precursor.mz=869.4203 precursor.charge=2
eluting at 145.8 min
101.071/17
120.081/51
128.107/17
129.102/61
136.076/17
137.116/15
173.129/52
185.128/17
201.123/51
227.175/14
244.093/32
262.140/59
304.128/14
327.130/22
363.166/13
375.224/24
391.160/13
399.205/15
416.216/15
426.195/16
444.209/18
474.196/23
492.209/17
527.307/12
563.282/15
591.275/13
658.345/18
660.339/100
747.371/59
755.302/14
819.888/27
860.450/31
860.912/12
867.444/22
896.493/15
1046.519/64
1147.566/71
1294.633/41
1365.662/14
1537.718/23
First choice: VTN(deam)GAFTGEISPGMIKD
ID confidence: confident, 99%
PTMs: deamidation on N3; Elemental formula: C75H120N18O27S; Precursor mass error: -1.8 ppm; Explained intensity: 71%; Backbone bonds with an ion: 12 of 16; Protein's organism: Homo sapiens; Precursor neutral mass: 1736.826 Da; Order not shown by the fragments: N3-G4, G8-E9, G13-M14, K16-D17
Matched peaks:
- y2, 262.140
- y3, 375.224
- y5, 563.282
- y6, 660.339
- y7, 747.371
- y8, 860.450
- y10, 1046.519
- y11, 1147.566
- y12, 1294.633
- y13, 1365.662
- y15, 1537.718
- y16++, 819.888
- b2, 201.123
- b5, 444.209
- b6, 591.275
- b5-H2O, 426.195
- a2, 173.129
- a5, 416.216
- prec-NH3++, 860.912
- int N(deam)GA, 244.093
- int N(deam)GAF, 391.160
- int PGMI, 399.205
- imm. F, 120.081

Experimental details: The biological source of the sample is Homo sapiens. Recorded for this sample: material: prostate tissue (FFPE); method: Super-SILAC spike-in, Q Exactive; extract: whole cell protein extract, FASP, SAX fractionated. Fragmentation | HCD.